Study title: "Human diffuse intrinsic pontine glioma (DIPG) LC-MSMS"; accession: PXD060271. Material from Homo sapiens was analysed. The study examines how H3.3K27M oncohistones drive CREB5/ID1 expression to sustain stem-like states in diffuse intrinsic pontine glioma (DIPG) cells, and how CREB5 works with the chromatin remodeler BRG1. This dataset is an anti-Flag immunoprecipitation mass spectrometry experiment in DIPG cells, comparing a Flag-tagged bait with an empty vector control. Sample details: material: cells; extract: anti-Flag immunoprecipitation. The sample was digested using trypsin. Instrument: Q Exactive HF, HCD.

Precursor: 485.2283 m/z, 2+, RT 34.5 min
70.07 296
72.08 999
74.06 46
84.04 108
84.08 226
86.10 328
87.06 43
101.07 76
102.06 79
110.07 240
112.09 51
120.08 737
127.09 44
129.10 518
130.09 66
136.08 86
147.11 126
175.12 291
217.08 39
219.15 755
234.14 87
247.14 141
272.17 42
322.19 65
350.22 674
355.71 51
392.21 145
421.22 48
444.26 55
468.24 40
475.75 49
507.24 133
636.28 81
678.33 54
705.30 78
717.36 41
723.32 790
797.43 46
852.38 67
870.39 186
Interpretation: VFSEDGTSK, secure, 99%
Monoisotopic mass: 968.4451 Da
Mass error: -3.1 ppm
Bonds covered: 7 of 8
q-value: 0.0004
Species: Homo sapiens
Residues the ladder does not order: G6-T7
Peak assignments: Imm-V (72.08), y7 (723.32), a2 (219.15), Imm-F (120.08), y1-H2O (129.10), Imm-K-NH3 (84.08), y8 (870.39), y4 (392.21), b2 (247.14), y5 (507.24), y1 (147.11), Imm-E-H2O (84.04), y2 (234.14), y6 (636.28), Imm-E (102.06), y7-H2O (705.30), y8-H2O (852.38), y1-NH3 (130.09), Imm-T (74.06), int SE (217.08)